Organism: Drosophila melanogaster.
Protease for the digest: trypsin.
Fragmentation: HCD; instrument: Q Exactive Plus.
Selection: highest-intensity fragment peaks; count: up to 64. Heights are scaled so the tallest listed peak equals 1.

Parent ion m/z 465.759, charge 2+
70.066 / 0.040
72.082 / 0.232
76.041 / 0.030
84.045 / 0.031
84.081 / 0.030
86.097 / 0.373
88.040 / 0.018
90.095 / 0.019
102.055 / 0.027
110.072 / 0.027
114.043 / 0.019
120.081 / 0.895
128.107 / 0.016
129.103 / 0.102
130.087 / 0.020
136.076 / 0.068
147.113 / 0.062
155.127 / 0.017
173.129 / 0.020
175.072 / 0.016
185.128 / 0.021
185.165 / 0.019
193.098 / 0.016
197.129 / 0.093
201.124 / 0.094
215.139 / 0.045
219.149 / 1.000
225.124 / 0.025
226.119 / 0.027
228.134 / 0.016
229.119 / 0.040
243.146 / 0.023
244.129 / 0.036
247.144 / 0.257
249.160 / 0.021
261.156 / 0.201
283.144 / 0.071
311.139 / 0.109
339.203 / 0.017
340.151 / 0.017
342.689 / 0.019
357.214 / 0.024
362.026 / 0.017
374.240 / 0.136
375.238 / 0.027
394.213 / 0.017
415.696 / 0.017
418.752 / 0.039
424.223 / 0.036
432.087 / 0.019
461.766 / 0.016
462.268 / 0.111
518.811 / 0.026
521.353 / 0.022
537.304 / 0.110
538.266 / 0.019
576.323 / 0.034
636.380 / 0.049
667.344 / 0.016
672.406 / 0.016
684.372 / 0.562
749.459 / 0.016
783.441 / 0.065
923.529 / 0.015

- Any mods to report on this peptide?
  Nope.

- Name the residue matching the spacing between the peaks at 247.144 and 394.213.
  For a gap of 147.069, the match is phenylalanine (F), with residue mass 147.068.

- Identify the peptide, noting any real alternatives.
  FVFYLNK (prob. 0.99)

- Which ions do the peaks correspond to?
  72.08 -> imm. V | 84.08 -> imm. K-NH3 | 86.10 -> imm. L/I | 120.08 -> imm. F | 129.10 -> y1-H2O | 130.09 -> y1-NH3 | 136.08 -> imm. Y | 147.11 -> y1 | 219.15 -> a2 | 228.13 -> internal-LN | 243.15 -> y2-H2O | 244.13 -> y2-NH3 | 247.14 -> b2 | 261.16 -> y2 | 283.14 -> internal-FY-CO | 311.14 -> internal-FY | 342.69 -> y5++ | 357.21 -> y3-NH3 | 374.24 -> y3 | 394.21 -> b3 | 424.22 -> internal-FYL | 537.30 -> y4 | 538.27 -> internal-FYLN | 667.34 -> y5-NH3 | 684.37 -> y5 | 783.44 -> y6

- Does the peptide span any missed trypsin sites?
  No missed sites.

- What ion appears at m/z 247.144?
  You are looking at b2 at m/z 247.144, which corresponds to the first 2 residues (FV), charge 1+.

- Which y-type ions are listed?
  y1, y2, y3, y4, y5 and y6.

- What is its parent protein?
  GH12023p (Dmel\CG10286, Q9VI15), residues 615 to 621.